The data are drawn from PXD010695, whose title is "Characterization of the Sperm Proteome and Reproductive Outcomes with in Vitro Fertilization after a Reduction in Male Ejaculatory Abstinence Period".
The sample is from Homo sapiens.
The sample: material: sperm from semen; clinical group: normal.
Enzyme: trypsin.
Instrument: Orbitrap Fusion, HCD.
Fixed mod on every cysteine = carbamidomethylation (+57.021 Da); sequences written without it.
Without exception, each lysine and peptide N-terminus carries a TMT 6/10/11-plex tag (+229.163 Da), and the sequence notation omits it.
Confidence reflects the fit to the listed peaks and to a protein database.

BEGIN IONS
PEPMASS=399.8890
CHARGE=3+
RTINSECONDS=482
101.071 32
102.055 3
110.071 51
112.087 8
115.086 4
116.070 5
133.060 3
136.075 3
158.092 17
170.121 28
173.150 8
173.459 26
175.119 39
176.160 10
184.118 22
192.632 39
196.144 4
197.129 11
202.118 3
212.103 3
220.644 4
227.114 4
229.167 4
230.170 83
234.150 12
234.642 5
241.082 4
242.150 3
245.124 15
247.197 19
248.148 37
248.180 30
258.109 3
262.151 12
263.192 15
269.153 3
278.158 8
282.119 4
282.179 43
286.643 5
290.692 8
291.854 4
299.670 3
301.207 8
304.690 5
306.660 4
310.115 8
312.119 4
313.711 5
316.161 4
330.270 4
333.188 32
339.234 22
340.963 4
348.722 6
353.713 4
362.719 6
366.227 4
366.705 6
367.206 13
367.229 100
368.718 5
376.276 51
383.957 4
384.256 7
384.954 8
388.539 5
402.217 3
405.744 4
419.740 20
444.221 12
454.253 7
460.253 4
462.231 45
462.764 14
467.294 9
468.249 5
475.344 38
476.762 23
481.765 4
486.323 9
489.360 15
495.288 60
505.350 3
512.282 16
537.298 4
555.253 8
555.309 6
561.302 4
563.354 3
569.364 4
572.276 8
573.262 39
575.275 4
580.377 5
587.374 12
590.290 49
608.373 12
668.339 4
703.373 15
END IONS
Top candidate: HQLQEASR
Certainty: confident, 99%
PTMs: only the fixed ones
Chemical formula: C47[13C]4H85N16[15N]O16
Calculated monoisotopic mass: 1196.6465 Da
Bonds covered: 7 of 7
From protein: Clustered mitochondria protein homolog (CLUH, O75153)
Location: 1264-1271
Observed mass: 1196.645 Da
Matched peaks: 101.07 [Imm-Q]; 102.06 [Imm-E]; 110.07 [Imm-H]; 112.09 [Imm-R-NH3]; 158.09 [y1-NH3]; 175.12 [y1]; 184.12 [b1++]; 230.17 [tag ion]; 242.15 [int QL]; 245.12 [y2-NH3]; 248.15 [b2++]; 258.11 [int QE]; 262.15 [y2]; 286.64 [y5-H2O++]; 304.69 [b3++]; 316.16 [y3-NH3]; 333.19 [y3]; 339.23 [a1]; 367.23 [b1]; 368.72 [b4++]; 444.22 [y4-H2O]; 462.23 [y4]; 467.29 [a2]; 495.29 [b2]; 572.28 [y5-H2O]; 573.26 [y5-NH3]; 580.38 [a3]; 590.29 [y5]; 608.37 [b3]; 703.37 [y6]